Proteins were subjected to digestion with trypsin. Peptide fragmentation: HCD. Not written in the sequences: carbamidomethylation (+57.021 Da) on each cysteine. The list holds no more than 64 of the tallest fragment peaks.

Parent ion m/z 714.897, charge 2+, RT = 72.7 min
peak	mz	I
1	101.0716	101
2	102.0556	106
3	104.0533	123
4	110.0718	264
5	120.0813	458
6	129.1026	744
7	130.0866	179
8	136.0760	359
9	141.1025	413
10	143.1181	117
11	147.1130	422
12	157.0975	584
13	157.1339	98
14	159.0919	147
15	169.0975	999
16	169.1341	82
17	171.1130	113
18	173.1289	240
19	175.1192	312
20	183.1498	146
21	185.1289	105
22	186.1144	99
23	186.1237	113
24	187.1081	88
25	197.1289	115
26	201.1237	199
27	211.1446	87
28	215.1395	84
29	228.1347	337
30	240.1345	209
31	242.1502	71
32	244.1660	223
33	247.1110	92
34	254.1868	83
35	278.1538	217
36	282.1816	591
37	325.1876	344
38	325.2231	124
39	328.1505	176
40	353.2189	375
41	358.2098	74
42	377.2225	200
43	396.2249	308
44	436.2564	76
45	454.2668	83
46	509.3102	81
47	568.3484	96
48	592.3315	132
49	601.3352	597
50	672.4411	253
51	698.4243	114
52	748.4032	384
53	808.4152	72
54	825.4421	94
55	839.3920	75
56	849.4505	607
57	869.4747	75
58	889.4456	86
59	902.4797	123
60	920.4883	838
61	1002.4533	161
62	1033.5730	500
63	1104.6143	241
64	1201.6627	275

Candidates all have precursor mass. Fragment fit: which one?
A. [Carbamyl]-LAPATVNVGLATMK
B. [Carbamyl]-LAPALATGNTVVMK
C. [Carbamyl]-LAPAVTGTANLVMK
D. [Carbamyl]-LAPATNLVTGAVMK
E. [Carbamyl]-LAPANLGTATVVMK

Choose B, [Carbamyl]-LAPALATGNTVVMK. In terms of matched b and y ions, the counts are 10 for A, 15 for B, 12 for C, 11 for D and 11 for E.

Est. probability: 99%
Peak identities:
| m/z | ion |
|---|---|
| 169.0975 | internal AP |
| 920.4883 | y9 |
| 129.1026 | a1 |
| 849.4505 | y8 |
| 601.3352 | y12^2+ |
| 282.1816 | internal PAL |
| 157.0975 | b1 |
| 1033.5730 | y10 |
| 147.1130 | y1 |
| 141.1025 | internal AP-CO |
| 748.4032 | y7 |
| 353.2189 | internal APAL |
| 325.1876 | b3 |
| 228.1347 | b2 |
| 396.2249 | b4 |
| 1201.6627 | y12 |
| 1104.6143 | y11 |
| 173.1289 | internal TV-CO |
| 278.1538 | y2 |
| 240.1345 | internal APA |
| 377.2225 | y3 |
| 201.1237 | internal TV |
| 130.0866 | y1-NH3 |
| 592.3315 | y12-H2O^2+ |
| 104.0533 | M immonium |
| 902.4797 | y9-H2O |
| 185.1289 | internal AL |
| 157.1339 | internal AL-CO |
| 454.2668 | internal PALAT |
| 509.3102 | b5 |